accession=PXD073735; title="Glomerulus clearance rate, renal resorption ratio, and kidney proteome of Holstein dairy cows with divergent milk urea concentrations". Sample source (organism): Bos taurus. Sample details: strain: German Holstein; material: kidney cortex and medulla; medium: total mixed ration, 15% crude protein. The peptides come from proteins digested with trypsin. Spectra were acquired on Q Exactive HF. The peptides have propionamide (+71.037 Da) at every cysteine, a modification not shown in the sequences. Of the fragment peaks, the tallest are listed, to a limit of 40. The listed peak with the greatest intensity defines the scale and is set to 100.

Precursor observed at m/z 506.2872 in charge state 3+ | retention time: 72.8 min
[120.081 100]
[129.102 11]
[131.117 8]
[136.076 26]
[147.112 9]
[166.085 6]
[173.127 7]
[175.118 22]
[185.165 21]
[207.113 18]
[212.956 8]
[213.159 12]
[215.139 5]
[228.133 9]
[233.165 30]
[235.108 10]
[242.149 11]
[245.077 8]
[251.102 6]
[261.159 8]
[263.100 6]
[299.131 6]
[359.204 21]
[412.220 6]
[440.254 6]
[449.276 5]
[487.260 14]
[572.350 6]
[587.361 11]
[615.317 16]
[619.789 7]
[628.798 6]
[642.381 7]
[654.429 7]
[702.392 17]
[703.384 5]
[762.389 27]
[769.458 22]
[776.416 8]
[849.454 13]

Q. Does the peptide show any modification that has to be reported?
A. None.

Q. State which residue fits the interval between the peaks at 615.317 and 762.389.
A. Peak-to-peak difference 147.072; matches phenylalanine (F), residue mass 147.068.

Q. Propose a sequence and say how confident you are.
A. LVITNTLFQQPSR - confident, 99%

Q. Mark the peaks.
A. y1 175.12, y3 359.20, y4 487.26, y5 615.32, y6 762.39, y12^2 702.39, b2 213.16, b6 642.38, a2 185.17, internal IT 215.14, internal LF-28 233.17, internal LF 261.16, imm F 120.08